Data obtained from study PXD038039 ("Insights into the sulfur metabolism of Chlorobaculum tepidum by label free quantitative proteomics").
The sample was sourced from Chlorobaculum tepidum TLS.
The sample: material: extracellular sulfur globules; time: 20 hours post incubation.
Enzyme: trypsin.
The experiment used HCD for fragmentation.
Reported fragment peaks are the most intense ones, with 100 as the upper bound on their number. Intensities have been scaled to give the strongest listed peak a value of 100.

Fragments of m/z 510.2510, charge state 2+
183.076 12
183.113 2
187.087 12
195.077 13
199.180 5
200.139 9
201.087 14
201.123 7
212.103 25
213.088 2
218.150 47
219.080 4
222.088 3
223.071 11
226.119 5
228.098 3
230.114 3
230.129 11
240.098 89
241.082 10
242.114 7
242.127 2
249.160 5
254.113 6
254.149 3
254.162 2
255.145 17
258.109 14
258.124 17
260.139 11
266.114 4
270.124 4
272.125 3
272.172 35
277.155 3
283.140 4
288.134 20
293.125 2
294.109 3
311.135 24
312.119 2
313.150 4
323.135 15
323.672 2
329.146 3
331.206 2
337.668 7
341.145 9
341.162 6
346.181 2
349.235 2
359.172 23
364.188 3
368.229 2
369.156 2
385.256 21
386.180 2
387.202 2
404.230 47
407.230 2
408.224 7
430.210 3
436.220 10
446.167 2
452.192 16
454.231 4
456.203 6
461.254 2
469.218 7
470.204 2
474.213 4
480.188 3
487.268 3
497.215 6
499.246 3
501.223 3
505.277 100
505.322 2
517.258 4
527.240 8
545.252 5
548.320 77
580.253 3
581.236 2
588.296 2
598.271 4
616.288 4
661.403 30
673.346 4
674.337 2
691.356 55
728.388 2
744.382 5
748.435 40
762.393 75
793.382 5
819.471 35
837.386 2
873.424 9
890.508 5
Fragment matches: 218.150 -> y2 +AK, 404.230 -> y3 +W, 505.277 -> y4 +T, 691.356 -> y5 +W, 346.181 -> y5 2+, 762.393 -> y6 +A, 258.109 -> b2 +EQ, 329.146 -> b3 +A, 200.139 -> y2-H2O, 201.123 -> y2-NH3, 387.202 -> y3-NH3, 487.268 -> y4-H2O, 673.346 -> y5-H2O, 674.337 -> y5-NH3, 337.668 -> y5-NH3 2+, 744.382 -> y6-H2O, 873.424 -> y7-NH3, 240.098 -> b2-H2O, 241.082 -> b2-NH3, 311.135 -> b3-H2O, 312.119 -> b3-NH3, 497.215 -> b4-H2O, 230.114 -> a2, 230.129 -> int AW-CO, 258.124 -> int AW, 260.139 -> int WT-CO, 270.124 -> int WT-H2O, 288.134 -> int WT, 341.162 -> int AWT-H2O, 359.172 -> int AWT, 386.180 -> int QAW, 456.203 -> int WTW-H2O, 474.213 -> int WTW, 545.252 -> int AWTW
Sequences that fit:
1. EQAWTWAK (firm)
Modified residues: none; Calculated mass: 1018.4872 Da; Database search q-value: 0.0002; Species: Chlorobaculum tepidum; Residues the ladder does not order: E1-Q2, A7-K8
Probable second peptide in the scan: EAASLYIPR [z=2] - 201.087 -> b2, 272.125 -> b3, 272.172 -> y2, 385.256 -> y3, 548.320 -> y4, 661.403 -> y5, 748.435 -> y6, 819.471 -> y7, 890.508 -> y8